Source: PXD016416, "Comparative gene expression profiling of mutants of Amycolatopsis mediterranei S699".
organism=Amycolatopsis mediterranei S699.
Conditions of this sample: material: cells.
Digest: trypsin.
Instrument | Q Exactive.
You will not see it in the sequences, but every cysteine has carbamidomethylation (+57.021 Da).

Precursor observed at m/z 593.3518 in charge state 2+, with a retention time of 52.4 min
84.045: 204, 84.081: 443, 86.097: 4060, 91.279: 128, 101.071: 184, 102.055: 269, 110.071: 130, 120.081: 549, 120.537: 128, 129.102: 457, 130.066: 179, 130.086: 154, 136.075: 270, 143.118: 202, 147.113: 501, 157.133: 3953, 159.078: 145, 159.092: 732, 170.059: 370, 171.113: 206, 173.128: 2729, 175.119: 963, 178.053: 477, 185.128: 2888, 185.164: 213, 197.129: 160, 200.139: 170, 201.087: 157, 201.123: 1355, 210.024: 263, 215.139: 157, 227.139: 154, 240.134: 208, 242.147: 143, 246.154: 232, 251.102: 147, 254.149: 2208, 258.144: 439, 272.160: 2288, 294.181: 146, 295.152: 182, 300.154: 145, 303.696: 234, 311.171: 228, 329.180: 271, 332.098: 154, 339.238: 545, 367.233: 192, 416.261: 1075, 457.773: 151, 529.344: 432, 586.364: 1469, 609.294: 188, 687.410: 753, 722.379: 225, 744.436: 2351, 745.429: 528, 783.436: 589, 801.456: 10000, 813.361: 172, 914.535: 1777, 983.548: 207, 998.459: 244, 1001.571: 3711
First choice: ALSLGGTGLGLAR
Est. probability: 99%
Mods: none | Bond coverage: 10 of 12 | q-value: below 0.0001 | Source protein: Band 7 domain-containing protein (RAM_11790, A0A9R0NUF7) | Residues: 461-473
Peak labels: imm(L/I) 86.097; internal-LG-CO 143.118; a2 157.133; internal-LG 171.113; internal-LS-CO 173.128; y1 175.119; b2 185.128; internal-LS 201.123; internal-SLG-H2O 240.134; internal-GLA 242.147; y2 246.154; b3-H2O 254.149; internal-SLG 258.144; b3 272.160; internal-LGGT 329.180; b4-H2O 367.233; y4 416.261; y10++ 457.773; y5 529.344; y6 586.364; y7 687.410; y8 744.436; y9 801.456; y10 914.535; y11 1001.571